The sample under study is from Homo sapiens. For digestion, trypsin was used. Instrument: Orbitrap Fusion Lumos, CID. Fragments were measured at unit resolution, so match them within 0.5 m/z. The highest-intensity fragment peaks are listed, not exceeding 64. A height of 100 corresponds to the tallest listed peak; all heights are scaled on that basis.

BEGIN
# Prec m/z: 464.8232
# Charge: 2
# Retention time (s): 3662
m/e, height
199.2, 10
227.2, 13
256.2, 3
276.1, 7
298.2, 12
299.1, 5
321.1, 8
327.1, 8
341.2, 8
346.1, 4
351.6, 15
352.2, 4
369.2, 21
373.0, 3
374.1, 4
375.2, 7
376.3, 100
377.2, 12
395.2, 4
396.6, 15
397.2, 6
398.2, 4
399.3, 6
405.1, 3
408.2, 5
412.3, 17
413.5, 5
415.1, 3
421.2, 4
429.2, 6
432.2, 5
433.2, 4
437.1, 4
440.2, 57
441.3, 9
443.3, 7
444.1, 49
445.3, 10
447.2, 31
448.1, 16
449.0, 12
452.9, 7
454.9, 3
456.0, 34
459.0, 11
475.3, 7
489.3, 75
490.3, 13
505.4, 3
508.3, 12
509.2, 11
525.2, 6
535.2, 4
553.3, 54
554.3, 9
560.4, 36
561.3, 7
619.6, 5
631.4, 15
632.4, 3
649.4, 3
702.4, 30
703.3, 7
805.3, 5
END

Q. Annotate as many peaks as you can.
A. y1+ +K[TMT6plex] at 376.3; y2+ +L at 489.3; y3+ +A at 560.4; y4+ +A at 631.4; y5+ +A at 702.4; y6++ +L at 408.2; b2+ +LL at 227.2; b3+ +A at 298.2; b4+ +A at 369.2; b5+ +A at 440.2; b6+ +L at 553.3; a2+ at 199.2; a4+ at 341.2; a5+ at 412.3; p-H2O++ at 456.0; y1+ isotope at 377.2; b5+ isotope at 441.3; y2+ isotope at 490.3; b6+ isotope at 554.3; y3+ isotope at 561.3; y4+ isotope at 632.4; y5+ isotope at 703.3

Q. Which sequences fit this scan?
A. LLAAALK[TMT6plex]
How sure: secure
Lower-ranked matches: n/a

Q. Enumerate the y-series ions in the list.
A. y1, y2, y3, y4, y5 and y6.

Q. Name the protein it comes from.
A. Transducin beta-like protein 2 (TBL2, Q9Y4P3), residues 81 to 87; the same sequence is also encoded elsewhere (other genes: 1).

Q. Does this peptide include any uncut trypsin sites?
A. No missed cleavages.